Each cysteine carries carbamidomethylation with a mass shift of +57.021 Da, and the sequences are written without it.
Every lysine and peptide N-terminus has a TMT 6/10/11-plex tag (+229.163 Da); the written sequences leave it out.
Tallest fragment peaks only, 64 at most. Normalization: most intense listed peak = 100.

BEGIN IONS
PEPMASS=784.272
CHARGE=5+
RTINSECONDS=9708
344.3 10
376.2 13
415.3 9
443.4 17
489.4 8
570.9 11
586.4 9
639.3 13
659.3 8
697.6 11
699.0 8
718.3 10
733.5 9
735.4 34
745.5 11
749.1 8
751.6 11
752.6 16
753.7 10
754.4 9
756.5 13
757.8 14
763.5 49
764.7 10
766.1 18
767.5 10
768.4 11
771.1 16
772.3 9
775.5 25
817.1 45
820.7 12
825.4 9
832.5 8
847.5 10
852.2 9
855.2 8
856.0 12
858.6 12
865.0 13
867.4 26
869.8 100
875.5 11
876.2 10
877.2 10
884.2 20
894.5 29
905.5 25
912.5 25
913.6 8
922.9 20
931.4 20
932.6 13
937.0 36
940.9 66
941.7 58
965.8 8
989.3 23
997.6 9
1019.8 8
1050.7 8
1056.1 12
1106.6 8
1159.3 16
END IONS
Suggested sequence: NVPVITGSKDLQNVNITLRILFRPVASQLPR, probability 90%
Theoretical neutral mass: 3916.3144 Da
Share of listed intensity explained: 27%
Cleavages seen: 9 of 30
Species: Homo sapiens
Order not shown by the fragments: P3-V4, T6-K9, L11-N15, T17-R23, P24-R31
Explained peaks: 867.4 [y8], 884.2 [y15++], 940.9 [y16++], 817.1 [y21+++], 855.2 [y22+++], 344.3 [b1], 443.4 [b2], 639.3 [b4], 752.6 [b5], 1019.8 [b15++], 415.3 [a2], 735.4 [b10++ or b5-NH3], 997.6 [b8 or y17++], 1159.3 [y29+++ or y20-H2O++]

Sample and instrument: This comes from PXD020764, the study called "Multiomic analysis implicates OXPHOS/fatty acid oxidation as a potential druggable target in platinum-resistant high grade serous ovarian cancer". Source species: Homo sapiens. Experimental condition: material: cells; health: high grade serous ovarian cancer; extract: acetyl-lysine peptide enrichment (acetylome); multiplexed conditions: cell line pairs (platinum-sensitive and resistant), carboplatin 8 h, 24 h or vehicle, plus bridge channel. Peptides were produced with trypsin as the protease. MS instrument: Orbitrap Fusion | fragmentation: CID. Low-resolution MS/MS; allow 0.5 m/z on fragment masses.